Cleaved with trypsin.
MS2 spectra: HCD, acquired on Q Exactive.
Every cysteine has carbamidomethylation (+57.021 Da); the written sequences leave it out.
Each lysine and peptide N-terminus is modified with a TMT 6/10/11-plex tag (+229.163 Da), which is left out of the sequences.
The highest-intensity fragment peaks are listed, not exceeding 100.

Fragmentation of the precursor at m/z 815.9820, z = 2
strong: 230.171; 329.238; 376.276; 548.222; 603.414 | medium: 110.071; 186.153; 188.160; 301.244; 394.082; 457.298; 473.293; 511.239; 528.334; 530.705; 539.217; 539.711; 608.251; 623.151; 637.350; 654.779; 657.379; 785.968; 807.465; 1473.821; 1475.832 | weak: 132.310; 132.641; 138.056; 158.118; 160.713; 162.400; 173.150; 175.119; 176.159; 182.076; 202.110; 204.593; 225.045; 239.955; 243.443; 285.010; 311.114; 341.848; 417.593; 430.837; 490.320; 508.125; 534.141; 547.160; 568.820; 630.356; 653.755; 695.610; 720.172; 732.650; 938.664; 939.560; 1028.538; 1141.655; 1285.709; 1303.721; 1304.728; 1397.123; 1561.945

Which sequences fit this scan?
VQAELEEARK
Probability: 0.95

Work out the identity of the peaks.
y1+ at 376.276, y3+ at 603.414, b1+ at 329.238, b2+ at 457.298, b3+ at 528.334, b4+ at 657.379, b7+ at 1028.538, a1+ at 301.244, precursor-NH3++ at 807.465, tag ion at 230.171

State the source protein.
Lamin-B2 (Lmnb2, P21619), residues 102 to 111.

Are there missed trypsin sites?
Yes, 1; the enzyme did not cut after R9.

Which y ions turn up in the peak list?
y1 and y3.

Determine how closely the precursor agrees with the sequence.
The calculated m/z is 815.9801, so the error is +2.4 ppm.